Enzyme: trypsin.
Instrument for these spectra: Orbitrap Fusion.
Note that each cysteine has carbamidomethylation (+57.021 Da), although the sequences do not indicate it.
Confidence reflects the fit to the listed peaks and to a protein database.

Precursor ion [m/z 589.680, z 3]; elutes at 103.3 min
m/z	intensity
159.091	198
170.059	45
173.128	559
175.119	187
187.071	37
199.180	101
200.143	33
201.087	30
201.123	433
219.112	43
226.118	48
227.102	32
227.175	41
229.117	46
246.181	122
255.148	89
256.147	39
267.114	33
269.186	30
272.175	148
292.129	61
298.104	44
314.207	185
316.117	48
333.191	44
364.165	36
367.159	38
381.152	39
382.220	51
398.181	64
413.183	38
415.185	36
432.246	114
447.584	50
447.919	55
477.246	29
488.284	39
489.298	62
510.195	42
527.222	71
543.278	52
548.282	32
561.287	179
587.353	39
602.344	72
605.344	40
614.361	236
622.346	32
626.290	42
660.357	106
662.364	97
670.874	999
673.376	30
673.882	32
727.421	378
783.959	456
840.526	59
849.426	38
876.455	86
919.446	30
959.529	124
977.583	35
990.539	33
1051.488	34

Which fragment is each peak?
a2 = 173.13, y1 = 175.12, int. II-CO = 199.18, int. AE = 201.09, b2 = 201.12, int. PQ = 226.12, int. II = 227.18, b3 = 314.21, int. PQR = 382.22, y4 = 488.28, y5 = 587.35, y10²⁺ = 622.35, y11-NH3²⁺ = 662.36, y11²⁺ = 670.87, y12²⁺ = 727.42, y13²⁺ = 783.96, y8 = 959.53

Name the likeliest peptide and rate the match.
  SIILPQRPFQVLAER, very strong

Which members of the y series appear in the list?
y1, y4, y5, y8, y10, y11, y12 and y13.

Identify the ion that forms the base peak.
The peak at m/z 670.874 comes from y11²⁺, that is, the last 11 residues (PQRPFQVLAER), charge 2+.

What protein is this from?
Uncharacterized protein (SPO3324, Q5LN88, Ruegeria pomeroyi), residues 337 to 351.